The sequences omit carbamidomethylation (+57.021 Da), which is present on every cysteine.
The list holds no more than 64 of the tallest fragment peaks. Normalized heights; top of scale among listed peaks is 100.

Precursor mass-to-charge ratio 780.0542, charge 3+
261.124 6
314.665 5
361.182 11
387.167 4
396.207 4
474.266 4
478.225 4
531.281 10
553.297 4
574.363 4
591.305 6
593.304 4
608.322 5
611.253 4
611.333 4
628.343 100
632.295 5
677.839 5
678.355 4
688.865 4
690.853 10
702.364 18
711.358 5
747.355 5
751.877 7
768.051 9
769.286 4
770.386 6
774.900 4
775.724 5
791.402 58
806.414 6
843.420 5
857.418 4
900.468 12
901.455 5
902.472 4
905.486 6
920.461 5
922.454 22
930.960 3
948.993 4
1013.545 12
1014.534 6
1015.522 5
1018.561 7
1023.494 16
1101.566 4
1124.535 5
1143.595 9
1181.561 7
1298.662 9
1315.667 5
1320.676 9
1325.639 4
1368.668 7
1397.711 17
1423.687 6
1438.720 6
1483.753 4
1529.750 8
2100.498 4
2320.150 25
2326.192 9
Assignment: KD(-h2o)LYANNVLSGGTTMYPGIADR
Match probability: 0.65
Other possibilities: -
Peak assignments:
261.124 6 YP internal
314.665 5 ?
361.182 11 y3
387.167 4 ?
396.207 4 y7++
474.266 4 y4
478.225 4 ?
531.281 10 y5
553.297 4 ?
574.363 4 ?
591.305 6 ?
593.304 4 ?
608.322 5 ?
611.253 4 ?
611.333 4 ?
628.343 100 y6
632.295 5 ?
677.839 5 ?
678.355 4 ?
688.865 4 ?
690.853 10 ?
702.364 18 ?
711.358 5 ?
747.355 5 ?
751.877 7 ?
768.051 9 ?
769.286 4 ?
770.386 6 ?
774.900 4 ?
775.724 5 ?
791.402 58 y7
806.414 6 ?
843.420 5 ?
857.418 4 ?
900.468 12 b8
901.455 5 ?
902.472 4 ?
905.486 6 ?
920.461 5 ?
922.454 22 y8
930.960 3 ?
948.993 4 ?
1013.545 12 b9
1014.534 6 ?
1015.522 5 ?
1018.561 7 ?
1023.494 16 y9
1101.566 4 ?
1124.535 5 y10
1143.595 9 ?
1181.561 7 y11
1298.662 9 b13-NH3
1315.667 5 b13
1320.676 9 ?
1325.639 4 y13
1368.668 7 ?
1397.711 17 ?
1423.687 6 ?
1438.720 6 y14
1483.753 4 ?
1529.750 8 b15-H2O
2100.498 4 ?
2320.150 25 ?
2326.192 9 ?

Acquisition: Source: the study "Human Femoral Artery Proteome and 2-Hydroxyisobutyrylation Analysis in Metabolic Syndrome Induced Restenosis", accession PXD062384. The sample was prepared from Homo sapiens. For digestion, trypsin was used. Spectra were acquired on timsTOF Pro. These are deconvoluted peaks, so an ion of higher charge, the precursor included, can appear at its 1+ m/z.